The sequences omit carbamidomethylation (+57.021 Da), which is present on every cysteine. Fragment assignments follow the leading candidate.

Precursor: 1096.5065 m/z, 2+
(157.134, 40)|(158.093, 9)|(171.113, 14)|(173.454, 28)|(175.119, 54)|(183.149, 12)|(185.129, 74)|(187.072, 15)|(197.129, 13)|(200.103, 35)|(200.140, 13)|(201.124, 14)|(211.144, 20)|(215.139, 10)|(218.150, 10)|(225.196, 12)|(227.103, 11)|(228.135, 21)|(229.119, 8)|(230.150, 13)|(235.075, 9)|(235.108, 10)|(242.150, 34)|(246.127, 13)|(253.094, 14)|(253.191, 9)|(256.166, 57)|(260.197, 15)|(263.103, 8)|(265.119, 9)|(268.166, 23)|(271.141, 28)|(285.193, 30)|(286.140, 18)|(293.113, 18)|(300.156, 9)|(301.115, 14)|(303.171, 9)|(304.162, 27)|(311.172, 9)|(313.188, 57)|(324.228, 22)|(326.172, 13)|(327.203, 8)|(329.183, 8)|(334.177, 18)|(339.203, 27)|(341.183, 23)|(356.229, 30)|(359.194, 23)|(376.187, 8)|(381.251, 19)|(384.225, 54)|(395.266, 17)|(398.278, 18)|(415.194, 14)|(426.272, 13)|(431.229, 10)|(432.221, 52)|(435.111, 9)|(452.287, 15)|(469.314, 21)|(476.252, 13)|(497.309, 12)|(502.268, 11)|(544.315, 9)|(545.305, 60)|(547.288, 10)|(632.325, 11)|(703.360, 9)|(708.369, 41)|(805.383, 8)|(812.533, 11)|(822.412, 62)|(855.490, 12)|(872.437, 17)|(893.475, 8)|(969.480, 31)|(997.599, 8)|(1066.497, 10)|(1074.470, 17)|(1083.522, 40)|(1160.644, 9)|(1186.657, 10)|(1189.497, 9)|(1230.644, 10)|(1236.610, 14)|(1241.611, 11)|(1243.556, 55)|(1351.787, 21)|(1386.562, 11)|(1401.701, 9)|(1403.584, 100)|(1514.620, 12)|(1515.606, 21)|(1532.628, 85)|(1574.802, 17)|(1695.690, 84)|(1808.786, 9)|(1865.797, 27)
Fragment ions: 175.119 is y1 +R, 304.162 is y2 +E, 432.221 is y3 +Q, 545.305 is y4 +L, 708.369 is y5 +Y, 822.412 is y6 +N, 969.480 is y7 +F, 1083.522 is y8 +N, 1243.556 is y9 +C, 1403.584 is y10 +C, 1532.628 is y11 +E, 1695.690 is y12 +Y, 1808.786 is y13 +L, 1865.797 is y14 +G, 185.129 is b2 +AL, 256.166 is b3 +A, 327.203 is b4 +A, 384.225 is b5 +G, 497.309 is b6 +L, 158.093 is y1-17, 415.194 is y3-17, 805.383 is y6-17, 1066.497 is y8-17, 1386.562 is y10-17, 1514.620 is y11-18, 1515.606 is y11-17, 157.134 is a2, 356.229 is a5, 469.314 is a6, 171.113 is int(GL), 200.103 is int(AAG), 242.150 is int(LQ), 265.119 is int(YE-28), 293.113 is int(YE), 313.188 is int(LAAG), 334.177 is int(GLY), 435.111 is int(CCN)
Putative peptide: ALAAGLYECCNFNYLQER (firm, 99%)
Chemical formula: C95H142N26O30S2 | Monoisotopic mass: 2190.9827 Da | Backbone bonds with an ion: 16 of 17 | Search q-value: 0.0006 | Protein's organism: Fusobacterium nucleatum | Precursor neutral mass: 2190.998 Da | Residues the ladder does not order: A1-L2

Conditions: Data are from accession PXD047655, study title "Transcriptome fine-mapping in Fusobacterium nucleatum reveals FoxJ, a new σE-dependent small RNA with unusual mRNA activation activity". The sample was prepared from Fusobacterium nucleatum subsp. nucleatum ATCC 23726. Recorded for this sample: strain: ATCC 23726; material: cells; genome: NZ_CP028109.1. Proteins were digested with trypsin. Instrument: Orbitrap Fusion; fragmentation: HCD.